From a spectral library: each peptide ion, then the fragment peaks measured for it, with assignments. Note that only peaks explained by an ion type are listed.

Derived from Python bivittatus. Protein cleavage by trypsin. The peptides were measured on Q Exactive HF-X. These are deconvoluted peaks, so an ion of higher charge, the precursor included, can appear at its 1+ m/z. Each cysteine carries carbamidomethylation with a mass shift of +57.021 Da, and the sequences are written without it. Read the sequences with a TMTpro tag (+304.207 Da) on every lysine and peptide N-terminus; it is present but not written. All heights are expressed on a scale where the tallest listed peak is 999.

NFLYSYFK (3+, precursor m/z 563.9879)
120.081 316 "F immonium"
136.076 999 "Y immonium"
223.108 157 "int. YS-CO"
233.092 39 "int. YS-H2O"
251.103 46 "int. YS"
305.215 80 "intact tag"
391.263 13 "a1+"
419.257 273 "b1+"
451.320 541 "y1+"
538.331 151 "a2+"
566.326 813 "b2+"
598.389 584 "y2+"
651.415 81 "a3+"
662.382 16 "b3-NH3+"
679.410 606 "b3+"
761.451 105 "y3+"
814.479 34 "a4+"
842.474 60 "b4+"
848.484 95 "y4+"
911.495 112 "b5-H2O+"
929.505 42 "b5+"
1011.551 23 "y5+"
Confidence: 99%

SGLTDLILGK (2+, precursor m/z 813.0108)
305.215 117 "intact tag"
364.251 15 "a1+"
392.246 74 "b1+"
449.268 44 "b2+"
451.320 211 "y1+"
508.342 291 "y2+"
534.358 48 "a3+"
562.352 108 "b3+"
621.426 266 "y3+"
663.400 46 "b4+"
734.510 101 "y4+"
760.416 16 "b5-H2O+"
778.427 361 "b5+"
847.594 119 "y5+"
863.518 25 "a6+"
891.511 268 "b6+"
962.622 40 "y6+"
976.600 37 "a7+"
1004.595 279 "b7+"
1063.672 53 "y7+"
1117.679 143 "b8+"
1174.696 33 "b9+"
1233.776 36 "y9+"
1625.013 999 "prec+"
Confidence: 99%

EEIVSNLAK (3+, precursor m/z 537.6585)
157.134 17 "int. LA-CO"
174.087 13 "int. SN-CO"
184.072 11 "int. SN-H2O"
185.128 12 "int. LA"
187.108 23 "int. VS"
200.139 51 "int. NL-CO"
202.082 131 "int. SN"
228.134 20 "int. NL"
283.140 13 "int. VSN-H2O"
301.150 13 "int. VSN"
305.214 50 "intact tag"
315.166 26 "int. SNL"
434.257 94 "b1+"
451.320 581 "y1+"
522.357 779 "y2+"
535.305 44 "a2+"
563.300 676 "b2+"
635.441 104 "y3+"
648.389 118 "a3+"
658.374 40 "b3-H2O+"
676.383 999 "b3+"
732.457 14 "y4-NH3+"
747.458 26 "a4+"
749.484 34 "y4+"
757.442 16 "b4-H2O+"
775.452 310 "b4+"
819.489 48 "y5-NH3+"
834.489 10 "a5+"
836.515 50 "y5+"
844.473 218 "b5-H2O+"
862.484 147 "b5+"
948.531 29 "a6+"
958.515 75 "b6-H2O+"
976.527 182 "b6+"
1089.612 32 "b7+"
Confidence: 99%

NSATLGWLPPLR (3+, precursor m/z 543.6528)
159.092 591 "W immonium"
175.119 149 "y1+"
183.149 39 "int. LP-CO"
187.144 42 "int. TL-CO"
211.144 45 "int. LP"
215.139 15 "int. TL"
216.113 48 "int. GW-CO"
241.658 82 "y4++"
244.108 89 "int. GW"
288.203 16 "y2+"
305.215 55 "intact tag"
308.197 18 "int. LPP"
357.192 21 "int. LGW"
368.229 58 "y3-NH3+"
385.256 135 "y3+"
419.258 92 "b1+"
464.298 24 "y4-H2O+"
465.282 178 "y4-NH3+"
478.295 26 "a2+"
482.309 999 "y4+"
488.279 41 "b2-H2O+"
506.289 189 "b2+"
549.332 51 "a3+"
559.315 31 "b3-H2O+"
577.327 250 "b3+"
595.393 234 "y5+"
650.377 45 "a4+"
660.363 367 "b4-H2O+"
678.374 399 "b4+"
763.462 19 "a5+"
773.447 35 "b5-H2O+"
781.472 60 "y6+"
791.458 106 "b5+"
830.466 27 "b6-H2O+"
838.494 148 "y7+"
848.480 470 "b6+"
951.577 26 "y8+"
1006.563 38 "a7+"
1034.557 60 "b7+"
1052.626 28 "y9+"
Confidence: 99%